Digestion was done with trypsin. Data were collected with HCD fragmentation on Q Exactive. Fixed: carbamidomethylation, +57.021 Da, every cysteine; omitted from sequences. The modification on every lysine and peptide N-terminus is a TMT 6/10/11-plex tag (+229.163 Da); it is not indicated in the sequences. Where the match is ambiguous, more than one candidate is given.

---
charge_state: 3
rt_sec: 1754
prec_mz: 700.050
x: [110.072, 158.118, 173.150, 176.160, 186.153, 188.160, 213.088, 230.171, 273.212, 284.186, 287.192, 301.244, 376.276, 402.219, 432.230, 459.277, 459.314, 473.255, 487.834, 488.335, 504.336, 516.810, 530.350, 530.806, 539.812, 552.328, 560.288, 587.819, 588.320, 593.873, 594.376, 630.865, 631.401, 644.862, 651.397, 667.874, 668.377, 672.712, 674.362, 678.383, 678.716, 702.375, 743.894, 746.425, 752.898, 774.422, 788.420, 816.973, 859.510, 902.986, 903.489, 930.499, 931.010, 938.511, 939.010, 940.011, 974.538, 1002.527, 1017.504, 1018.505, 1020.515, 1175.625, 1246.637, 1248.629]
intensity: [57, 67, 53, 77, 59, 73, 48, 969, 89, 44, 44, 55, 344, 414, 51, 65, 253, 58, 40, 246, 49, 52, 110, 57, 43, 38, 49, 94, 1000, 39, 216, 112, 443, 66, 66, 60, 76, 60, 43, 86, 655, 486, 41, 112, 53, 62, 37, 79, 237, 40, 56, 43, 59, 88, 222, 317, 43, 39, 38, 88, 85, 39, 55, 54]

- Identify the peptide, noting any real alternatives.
  GDASKE(me)DIDTAM(ox)K (90%)

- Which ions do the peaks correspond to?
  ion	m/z
b7(2+)	588.320
intact tag	230.171
precursor-64(3+)	678.716
b9(2+)	702.375
y4-64	631.401
b2	402.219
y1	376.276
y2-64	459.314
y6-64	859.510
y5-64	746.425
y3-64	530.350
y7-18	1020.515
b8(2+)	644.862
b5(2+)	459.277
b3	473.255
b6(2+)	530.806
b10(2+)	752.898
b4	560.288
b1	287.192
y7-64	974.538
b10-18(2+)	743.894
b7	1175.625
b11(2+)	788.420